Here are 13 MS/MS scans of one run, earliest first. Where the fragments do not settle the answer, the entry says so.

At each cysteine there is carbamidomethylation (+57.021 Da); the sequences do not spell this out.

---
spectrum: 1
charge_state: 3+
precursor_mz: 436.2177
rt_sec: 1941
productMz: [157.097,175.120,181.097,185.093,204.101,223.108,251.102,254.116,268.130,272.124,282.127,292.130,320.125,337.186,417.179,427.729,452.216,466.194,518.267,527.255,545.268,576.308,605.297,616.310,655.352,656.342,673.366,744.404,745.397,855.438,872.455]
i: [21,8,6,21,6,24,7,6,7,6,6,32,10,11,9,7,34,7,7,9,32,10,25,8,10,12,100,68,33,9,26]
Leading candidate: PSSYQAPTRGDK
Confidence: almost certain
Peak assignments: y5 = 576.308 | y6 = 673.366 | y6(2+) = 337.186 | y7 = 744.404 | y8 = 872.455 | y9(2+) = 518.267 | y11(2+) = 605.297 | b2 = 185.093 | b3 = 272.124 | y6-18 = 655.352 | y6-17 = 656.342 | y8-17 = 855.438 | y8-18(2+) = 427.729 | b3-18 = 254.116 | b4-18 = 417.179 | a2 = 157.097 | internal SY-28 = 223.108 | internal SY = 251.102 | internal YQ = 292.130 | internal SSYQ = 466.194 | internal PTRGD = 527.255

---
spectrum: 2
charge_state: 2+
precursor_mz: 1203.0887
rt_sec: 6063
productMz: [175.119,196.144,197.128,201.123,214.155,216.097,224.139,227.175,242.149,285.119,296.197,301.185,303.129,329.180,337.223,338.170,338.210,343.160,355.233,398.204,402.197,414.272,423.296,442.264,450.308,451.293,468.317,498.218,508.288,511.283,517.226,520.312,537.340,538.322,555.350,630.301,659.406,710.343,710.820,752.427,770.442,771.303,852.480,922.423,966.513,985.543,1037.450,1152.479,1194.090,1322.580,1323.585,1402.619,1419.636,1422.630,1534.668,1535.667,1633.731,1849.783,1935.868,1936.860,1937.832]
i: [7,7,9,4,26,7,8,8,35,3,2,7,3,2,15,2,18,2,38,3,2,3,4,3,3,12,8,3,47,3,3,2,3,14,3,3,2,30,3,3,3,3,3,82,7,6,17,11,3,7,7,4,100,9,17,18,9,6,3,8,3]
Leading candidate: QILLSSQVDPGIDDPDSDGIYR selected as M+2
Confidence: almost certain
Peak assignments: y1 = 175.119 | y4 = 508.288 | y6 = 710.343 | y8 = 922.423 | y9 = 1037.450 | y10 = 1152.479 | y12 = 1322.580 | y13 = 1419.636 | y14 = 1534.668 | y15 = 1633.731 | y18 = 1935.868 | b2 = 242.149 | b3 = 355.233 | b4 = 468.317 | b5 = 555.350 | b7 = 770.442 | y13-17 = 1402.619 | b2-18 = 224.139 | b3-18 = 337.223 | b3-17 = 338.210 | b4-18 = 450.308 | b4-17 = 451.293 | b5-18 = 537.340 | b5-17 = 538.322 | b7-18 = 752.427 | b8-17 = 852.480 | a2 = 214.155 | internal LS = 201.123 | internal SQ = 216.097 | internal IL = 227.175 | internal SSQ-18 = 285.119 | internal SSQ = 303.129 | internal QVD = 343.160 | internal SSQV = 402.197 | internal PGIDD = 498.218 | y12+i = 1323.585 | y14+i = 1535.667 | y18+i = 1936.860

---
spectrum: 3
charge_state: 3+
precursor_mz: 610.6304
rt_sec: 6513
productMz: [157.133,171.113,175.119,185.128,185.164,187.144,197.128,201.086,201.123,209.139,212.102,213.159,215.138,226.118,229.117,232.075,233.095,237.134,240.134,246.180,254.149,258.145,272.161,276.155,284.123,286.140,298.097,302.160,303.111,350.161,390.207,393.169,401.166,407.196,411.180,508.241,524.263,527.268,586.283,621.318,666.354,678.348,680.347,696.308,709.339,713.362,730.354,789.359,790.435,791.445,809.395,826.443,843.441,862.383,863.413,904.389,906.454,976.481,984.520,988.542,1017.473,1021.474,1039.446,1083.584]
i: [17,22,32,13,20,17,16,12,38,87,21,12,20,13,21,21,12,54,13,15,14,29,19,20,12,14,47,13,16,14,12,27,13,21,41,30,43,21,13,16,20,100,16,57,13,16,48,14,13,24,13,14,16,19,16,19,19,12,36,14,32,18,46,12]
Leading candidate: HCLLN[Deamidated]GLDDIGLTMEK
Confidence: highly likely
Peak assignments: y2 = 276.155 | y3 = 407.196 | y4 = 508.241 | y5 = 621.318 | y6 = 678.348 | y8 = 906.454 | y9 = 1021.474 | b2 = 298.097 | b3 = 411.180 | b4 = 524.263 | b6 = 696.308 | b7 = 809.395 | b9 = 1039.446 | y2-18 = 258.145 | y5-18(2+) = 302.160 | b3-18 = 393.169 | internal GLT-18 = 254.149 | internal GLT = 272.161 | internal LN[Deamidated]G = 286.140 | internal N[Deamidated]GLD = 401.166

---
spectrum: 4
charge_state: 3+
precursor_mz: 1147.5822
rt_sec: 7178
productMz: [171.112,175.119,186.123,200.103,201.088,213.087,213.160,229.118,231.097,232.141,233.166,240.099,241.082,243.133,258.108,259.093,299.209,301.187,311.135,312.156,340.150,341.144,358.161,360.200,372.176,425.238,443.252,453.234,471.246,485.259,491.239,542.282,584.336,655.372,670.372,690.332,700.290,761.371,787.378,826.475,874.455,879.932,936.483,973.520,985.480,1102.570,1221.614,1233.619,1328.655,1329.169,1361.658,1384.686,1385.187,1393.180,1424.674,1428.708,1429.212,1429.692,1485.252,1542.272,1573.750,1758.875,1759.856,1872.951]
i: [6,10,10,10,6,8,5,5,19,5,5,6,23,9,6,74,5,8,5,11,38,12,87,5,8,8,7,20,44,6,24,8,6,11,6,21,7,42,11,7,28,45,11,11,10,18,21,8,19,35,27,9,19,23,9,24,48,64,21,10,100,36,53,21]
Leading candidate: EEVLLAESQEQAQLIGKPDQMEVIAAQMQGR selected as M+1
Confidence: almost certain
Peak assignments: y1 = 175.119 | y2 = 232.141 | y3 = 360.200 | y4 = 491.239 | y6 = 690.332 | y7 = 761.371 | y8 = 874.455 | y9 = 973.520 | y10 = 1102.570 | y11 = 1233.619 | y12 = 1361.658 | y14 = 1573.750 | y14(2+) = 787.378 | y16 = 1758.875 | y16(2+) = 879.932 | y17(2+) = 936.483 | y24(2+) = 1328.655 | y25(2+) = 1393.180 | y26(2+) = 1428.708 | y27(2+) = 1485.252 | b2 = 259.093 | b3 = 358.161 | b4 = 471.246 | b5 = 584.336 | b6 = 655.372 | y25-17(2+) = 1384.686 | b2-18 = 241.082 | b3-18 = 340.150 | b4-18 = 453.234 | a2 = 231.097 | a4 = 443.252 | internal IG = 171.112 | internal GK = 186.123 | internal QA = 200.103 | internal AE = 201.088 | internal PD = 213.087 | internal VL = 213.160 | internal EV = 229.118 | internal QE-18 = 240.099 | internal QE = 258.108 | internal IGK = 299.209 | internal PDQ = 341.144 | y25-17(2+)+i = 1385.187 | y26(2+)+i = 1429.212

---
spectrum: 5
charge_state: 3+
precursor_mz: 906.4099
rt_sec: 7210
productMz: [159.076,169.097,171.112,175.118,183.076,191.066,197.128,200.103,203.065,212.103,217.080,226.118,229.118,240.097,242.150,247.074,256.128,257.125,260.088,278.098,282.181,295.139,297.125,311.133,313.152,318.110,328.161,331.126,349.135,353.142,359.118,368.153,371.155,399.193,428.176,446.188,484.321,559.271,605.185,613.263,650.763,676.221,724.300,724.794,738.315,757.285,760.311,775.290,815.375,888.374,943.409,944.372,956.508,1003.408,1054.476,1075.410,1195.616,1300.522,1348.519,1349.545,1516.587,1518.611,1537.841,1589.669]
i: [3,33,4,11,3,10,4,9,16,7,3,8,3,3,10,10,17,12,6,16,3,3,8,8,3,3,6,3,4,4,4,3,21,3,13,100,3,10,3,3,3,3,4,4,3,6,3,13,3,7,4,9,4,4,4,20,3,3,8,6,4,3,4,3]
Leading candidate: MDAN[Deamidated]GDAVLDSEEVAAAQEAGLLPASDG
Confidence: highly likely
Peak assignments: y2 = 191.066 | y3 = 278.098 | y4 = 349.135 | y5 = 446.188 | y6 = 559.271 | b2 = 247.074 | b3 = 318.110 | b6 = 605.185 | b7 = 676.221 | b8 = 775.290 | b9 = 888.374 | b10 = 1003.408 | b13 = 1348.519 | b15 = 1518.611 | b16 = 1589.669 | y3-18 = 260.088 | y4-18 = 331.126 | y5-18 = 428.176 | b8-18 = 757.285 | internal AS = 159.076 | internal PA = 169.097 | internal AV = 171.112 | internal AQ = 200.103 | internal DS = 203.065 | internal SE = 217.080 | internal LD = 229.118 | internal VAA = 242.150 | internal PAS = 256.128 | internal LPA = 282.181 | internal DAN[Deamidated]G = 359.118 | internal PASD = 371.155

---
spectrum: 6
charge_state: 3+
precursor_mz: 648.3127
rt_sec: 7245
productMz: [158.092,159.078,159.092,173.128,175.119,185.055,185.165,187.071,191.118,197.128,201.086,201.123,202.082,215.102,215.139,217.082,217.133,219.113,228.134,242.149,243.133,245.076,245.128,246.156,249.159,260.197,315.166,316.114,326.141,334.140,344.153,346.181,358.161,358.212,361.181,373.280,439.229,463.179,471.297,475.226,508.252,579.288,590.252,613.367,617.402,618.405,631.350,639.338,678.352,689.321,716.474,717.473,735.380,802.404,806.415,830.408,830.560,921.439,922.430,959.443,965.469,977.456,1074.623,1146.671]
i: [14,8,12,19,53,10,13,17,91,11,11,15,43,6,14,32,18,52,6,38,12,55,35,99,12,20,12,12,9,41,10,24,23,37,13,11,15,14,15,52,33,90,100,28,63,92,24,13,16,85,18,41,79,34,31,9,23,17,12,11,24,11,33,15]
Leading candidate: AGGGTLYDLEYLVDENGR selected as M+1
Confidence: highly likely
Peak assignments: y1 = 175.119 | y3 = 346.181 | y4 = 475.226 | y5 = 590.252 | y6 = 689.321 | y7 = 802.404 | y8 = 965.469 | b5 = 344.153 | b10 = 977.456 | b6-18 = 439.229 | b9-18 = 830.408 | b10-18 = 959.443 | a3 = 158.092 | internal DLE = 358.161

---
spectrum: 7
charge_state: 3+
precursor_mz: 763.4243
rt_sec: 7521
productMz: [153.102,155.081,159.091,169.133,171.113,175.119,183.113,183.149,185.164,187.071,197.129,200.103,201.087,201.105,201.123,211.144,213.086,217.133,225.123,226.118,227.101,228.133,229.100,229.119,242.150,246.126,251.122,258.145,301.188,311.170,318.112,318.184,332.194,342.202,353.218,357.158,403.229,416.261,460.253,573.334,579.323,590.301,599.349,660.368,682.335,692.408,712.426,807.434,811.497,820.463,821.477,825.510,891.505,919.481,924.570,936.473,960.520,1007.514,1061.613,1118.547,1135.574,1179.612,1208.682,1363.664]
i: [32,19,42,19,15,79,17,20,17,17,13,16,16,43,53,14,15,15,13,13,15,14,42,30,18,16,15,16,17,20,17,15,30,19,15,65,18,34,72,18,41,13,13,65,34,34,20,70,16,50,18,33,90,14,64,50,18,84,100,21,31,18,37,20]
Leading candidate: LKELDLLVPMQAEFSLGAGQK selected as M+1
Confidence: highly likely
Peak assignments: y3 = 332.194 | y4 = 403.229 | y5 = 460.253 | y6 = 573.334 | y7 = 660.368 | y8 = 807.434 | y9 = 936.473 | y10 = 1007.514 | y11 = 1135.574 | y13 = 1363.664 | y13(2+) = 682.335 | b6 = 712.426 | b7 = 825.510 | b8 = 924.570 | y2-17 = 258.145 | y11-17 = 1118.547 | b3-18 = 353.218 | internal LGA = 242.150 | internal LDL = 342.202 | internal PMQ = 357.158

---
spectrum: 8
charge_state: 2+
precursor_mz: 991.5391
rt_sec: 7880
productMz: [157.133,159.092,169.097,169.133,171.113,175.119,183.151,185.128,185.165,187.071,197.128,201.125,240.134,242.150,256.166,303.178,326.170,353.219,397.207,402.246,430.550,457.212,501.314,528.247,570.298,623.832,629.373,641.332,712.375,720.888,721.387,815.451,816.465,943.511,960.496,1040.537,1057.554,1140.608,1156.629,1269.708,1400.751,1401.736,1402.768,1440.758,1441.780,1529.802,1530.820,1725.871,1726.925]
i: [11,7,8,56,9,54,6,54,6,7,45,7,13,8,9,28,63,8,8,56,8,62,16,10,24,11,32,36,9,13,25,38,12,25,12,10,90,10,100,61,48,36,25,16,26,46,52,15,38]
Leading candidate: ALAPVEMIVNQWQVVQR selected as M+1
Confidence: almost certain
Peak assignments: y1 = 175.119 | y2 = 303.178 | y3 = 402.246 | y4 = 501.314 | y5 = 629.373 | y6 = 815.451 | y7 = 943.511 | y8 = 1057.554 | y9 = 1156.629 | y10 = 1269.708 | y11 = 1400.751 | y12 = 1529.802 | b2 = 185.128 | b3 = 256.166 | b4 = 353.219 | b7 = 712.375 | y8-17 = 1040.537 | y9-17(2+) = 570.298 | a2 = 157.133 | internal AP = 169.097 | internal PV-28 = 169.133 | internal PV = 197.128 | internal PVE = 326.170 | internal APVE = 397.207 | internal PVEM = 457.212 | immonium W = 159.092

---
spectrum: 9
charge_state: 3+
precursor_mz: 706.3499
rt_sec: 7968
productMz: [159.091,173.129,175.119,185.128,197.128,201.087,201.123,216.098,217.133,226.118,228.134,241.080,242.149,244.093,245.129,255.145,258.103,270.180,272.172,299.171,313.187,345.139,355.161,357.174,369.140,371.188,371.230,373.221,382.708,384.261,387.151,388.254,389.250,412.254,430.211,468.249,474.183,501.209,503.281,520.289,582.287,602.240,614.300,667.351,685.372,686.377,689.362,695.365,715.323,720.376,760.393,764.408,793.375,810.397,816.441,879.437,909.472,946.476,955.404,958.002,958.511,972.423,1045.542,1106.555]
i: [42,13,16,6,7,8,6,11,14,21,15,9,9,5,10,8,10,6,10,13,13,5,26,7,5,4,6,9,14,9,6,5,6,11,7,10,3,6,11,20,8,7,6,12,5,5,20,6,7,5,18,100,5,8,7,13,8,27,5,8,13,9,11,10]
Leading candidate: SQEEQLQEVVWAWDQIK selected as M+1
Confidence: almost certain
Peak assignments: y3 = 388.254 | y4 = 503.281 | y5 = 689.362 | y6 = 760.393 | y7 = 946.476 | y8 = 1045.542 | b2 = 216.098 | b3 = 345.139 | b4 = 474.183 | b5 = 602.240 | b6 = 715.323 | b8 = 972.423 | y3-17 = 371.230 | b8-17 = 955.404 | internal QEV = 357.174 | internal QEE-18 = 369.140 | internal QEE = 387.151 | internal AWDQ = 501.209 | immonium W = 159.091

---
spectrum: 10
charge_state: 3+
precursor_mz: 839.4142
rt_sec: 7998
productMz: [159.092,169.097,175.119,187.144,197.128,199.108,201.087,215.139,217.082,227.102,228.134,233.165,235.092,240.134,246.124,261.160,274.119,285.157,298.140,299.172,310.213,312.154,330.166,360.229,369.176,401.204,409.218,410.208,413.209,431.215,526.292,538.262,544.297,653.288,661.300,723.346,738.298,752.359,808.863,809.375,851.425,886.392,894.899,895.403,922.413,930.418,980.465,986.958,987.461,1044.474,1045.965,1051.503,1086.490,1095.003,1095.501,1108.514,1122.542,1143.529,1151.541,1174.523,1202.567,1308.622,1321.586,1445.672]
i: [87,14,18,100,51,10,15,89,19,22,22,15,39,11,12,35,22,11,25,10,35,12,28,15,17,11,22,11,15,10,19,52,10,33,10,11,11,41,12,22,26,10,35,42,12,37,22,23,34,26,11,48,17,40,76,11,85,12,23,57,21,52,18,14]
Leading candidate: ITITDLAGDGNHWAAEVVDESFR
Confidence: highly likely
Peak assignments: y1 = 175.119 | y3 = 409.218 | y4 = 538.262 | y5 = 653.288 | y6 = 752.359 | y7 = 851.425 | y8 = 980.465 | y9 = 1051.503 | y10 = 1122.542 | y11 = 1308.622 | y12 = 1445.672 | y12(2+) = 723.346 | y16(2+) = 894.899 | y17(2+) = 930.418 | y18(2+) = 986.958 | y19(2+) = 1044.474 | y20(2+) = 1095.003 | y21(2+) = 1151.541 | b2 = 215.139 | b5 = 544.297 | y16-17(2+) = 886.392 | y20-17(2+) = 1086.490 | b2-18 = 197.128 | b3-18 = 310.213 | b5-18 = 526.292 | a2 = 187.144 | internal AE = 201.087 | internal TD = 217.082 | internal ITD-18 = 312.154 | internal ITD = 330.166 | internal TDLA = 401.204 | internal TITD = 431.215 | immonium W = 159.092 | y16(2+)+i = 895.403 | y18(2+)+i = 987.461 | y20(2+)+i = 1095.501

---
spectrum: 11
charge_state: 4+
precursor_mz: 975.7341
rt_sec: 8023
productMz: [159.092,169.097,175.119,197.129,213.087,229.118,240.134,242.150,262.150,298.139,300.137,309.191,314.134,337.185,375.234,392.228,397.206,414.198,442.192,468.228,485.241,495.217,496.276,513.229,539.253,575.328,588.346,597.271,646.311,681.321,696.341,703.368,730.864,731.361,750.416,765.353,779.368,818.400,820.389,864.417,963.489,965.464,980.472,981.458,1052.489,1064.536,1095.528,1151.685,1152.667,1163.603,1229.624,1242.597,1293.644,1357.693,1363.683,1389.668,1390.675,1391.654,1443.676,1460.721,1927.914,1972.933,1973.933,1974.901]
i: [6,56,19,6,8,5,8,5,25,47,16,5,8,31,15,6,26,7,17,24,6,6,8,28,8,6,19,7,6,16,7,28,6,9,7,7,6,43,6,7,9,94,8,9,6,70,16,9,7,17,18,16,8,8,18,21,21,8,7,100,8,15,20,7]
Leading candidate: LTEVHGLTEDFFAPDTGAAPAPAMPAEVVFDDNVLSR
Confidence: highly likely
Peak assignments: y1 = 175.119 | y2 = 262.150 | y3 = 375.234 | y5 = 588.346 | y6 = 703.368 | y7 = 818.400 | y8 = 965.464 | y9 = 1064.536 | y10 = 1163.603 | y12 = 1363.683 | b7 = 750.416 | b10 = 1095.528 | b11 = 1242.597 | b12 = 1389.668 | b13(2+) = 730.864 | b19 = 1972.933 | b2-18 = 197.129 | internal AP = 169.097 | internal PD = 213.087 | internal EV = 229.118 | internal AAP = 240.134 | internal PAE = 298.139 | internal PAM = 300.137 | internal PDT = 314.134 | internal APAP = 337.185 | internal PAEV = 397.206 | internal PDTGA = 442.192 | internal PAPAM = 468.228 | internal PAEVV = 496.276 | internal PDTGAA = 513.229 | internal PAMPAE = 597.271 | b13(2+)+i = 731.361 | b12+i = 1390.675 | b19+i = 1973.933

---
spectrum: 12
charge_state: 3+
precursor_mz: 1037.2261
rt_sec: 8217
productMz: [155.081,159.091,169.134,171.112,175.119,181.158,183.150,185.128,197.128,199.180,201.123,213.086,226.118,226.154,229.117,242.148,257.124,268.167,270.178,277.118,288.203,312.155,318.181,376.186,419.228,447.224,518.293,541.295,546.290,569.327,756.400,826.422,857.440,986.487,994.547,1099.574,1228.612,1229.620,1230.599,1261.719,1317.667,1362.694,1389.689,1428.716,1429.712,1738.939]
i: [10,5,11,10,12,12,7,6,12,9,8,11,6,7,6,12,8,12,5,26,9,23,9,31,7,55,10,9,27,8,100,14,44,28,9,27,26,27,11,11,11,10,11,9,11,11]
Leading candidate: AVFEVPVTATALGDPVLTVELETPGGQELR selected as M+1
Confidence: highly likely
Peak assignments: y1 = 175.119 | y2 = 288.203 | y7 = 756.400 | y8 = 857.440 | y9 = 986.487 | y10 = 1099.574 | y11 = 1228.612 | y13 = 1428.716 | b2 = 171.112 | b3 = 318.181 | b4 = 447.224 | b5 = 546.290 | a4 = 419.228 | a5 = 518.293 | internal PG = 155.081 | internal VP-28 = 169.134 | internal AL = 185.128 | internal VP = 197.128 | internal VT = 201.123 | internal DP = 213.086 | internal EV = 229.117 | internal ALG = 242.148 | internal FE = 277.118 | internal DPV = 312.155 | internal VFE = 376.186 | internal PVTATA = 541.295 | y11+i = 1229.620 | y13+i = 1429.712

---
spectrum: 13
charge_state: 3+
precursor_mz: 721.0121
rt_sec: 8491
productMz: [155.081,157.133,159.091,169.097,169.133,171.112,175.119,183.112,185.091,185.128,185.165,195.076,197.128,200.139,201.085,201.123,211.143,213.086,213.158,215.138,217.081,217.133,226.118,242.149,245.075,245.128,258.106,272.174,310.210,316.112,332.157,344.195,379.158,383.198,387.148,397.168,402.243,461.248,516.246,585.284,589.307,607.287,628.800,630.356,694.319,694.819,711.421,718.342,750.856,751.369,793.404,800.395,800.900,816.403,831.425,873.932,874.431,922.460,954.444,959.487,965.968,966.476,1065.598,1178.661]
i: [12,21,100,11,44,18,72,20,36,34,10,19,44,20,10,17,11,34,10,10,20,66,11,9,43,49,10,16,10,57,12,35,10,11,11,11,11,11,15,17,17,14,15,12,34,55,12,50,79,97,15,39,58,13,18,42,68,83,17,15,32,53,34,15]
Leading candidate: none found

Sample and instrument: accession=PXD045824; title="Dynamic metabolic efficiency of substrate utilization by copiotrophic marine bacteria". Organisms in this study: Alteromonas macleodii and Ruegeria pomeroyi DSS-3. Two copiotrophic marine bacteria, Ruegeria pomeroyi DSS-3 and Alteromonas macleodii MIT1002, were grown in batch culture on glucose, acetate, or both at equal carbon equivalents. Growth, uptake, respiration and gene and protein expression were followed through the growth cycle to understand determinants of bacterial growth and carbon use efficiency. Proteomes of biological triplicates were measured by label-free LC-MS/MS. Conditions of this sample: strain: DSS-3; material: cells; medium: acetate. The enzyme used for digestion was trypsin. MS/MS acquired on Orbitrap Fusion.